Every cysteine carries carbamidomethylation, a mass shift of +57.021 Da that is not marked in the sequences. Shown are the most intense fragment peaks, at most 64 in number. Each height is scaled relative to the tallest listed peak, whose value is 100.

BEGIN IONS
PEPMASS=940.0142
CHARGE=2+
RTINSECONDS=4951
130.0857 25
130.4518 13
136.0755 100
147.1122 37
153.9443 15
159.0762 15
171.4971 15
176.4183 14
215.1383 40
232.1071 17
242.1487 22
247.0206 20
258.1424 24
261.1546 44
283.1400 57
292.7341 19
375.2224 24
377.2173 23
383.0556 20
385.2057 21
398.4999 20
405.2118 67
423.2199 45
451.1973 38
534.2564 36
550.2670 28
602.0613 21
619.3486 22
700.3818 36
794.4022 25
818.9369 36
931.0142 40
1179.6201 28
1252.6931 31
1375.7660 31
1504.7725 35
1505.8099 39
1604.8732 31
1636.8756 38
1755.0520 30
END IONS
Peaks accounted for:
  130.0857 y1-NH3
  147.1122 y1
  215.1383 a2
  258.1424 y2-H2O
  375.2224 y3
  385.2057 b4
  700.3818 y6
  818.9369 y15^2
  931.0142 precursor-H2O^2
  1179.6201 b11
  1252.6931 y11
  1375.7660 b13
  1504.7725 b14
  1636.8756 y15
Peptide matches: {"EIAALEGERPLPVEVEK": "very likely, 90%"}
Modified residues: none | Elemental formula: C83H139N21O28 | Explained intensity: 36% | Backbone bonds with an ion: 7 of 16 | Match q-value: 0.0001 | Protein match: Hepatoma-derived growth factor (Hdgf, P51859) | Protein's organism: Mus musculus

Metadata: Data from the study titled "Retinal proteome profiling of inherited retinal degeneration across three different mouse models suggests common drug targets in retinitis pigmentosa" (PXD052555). Species of origin: Mus musculus. The digest was prepared with trypsin. Peptides were fragmented with HCD and the spectra were recorded on Q Exactive.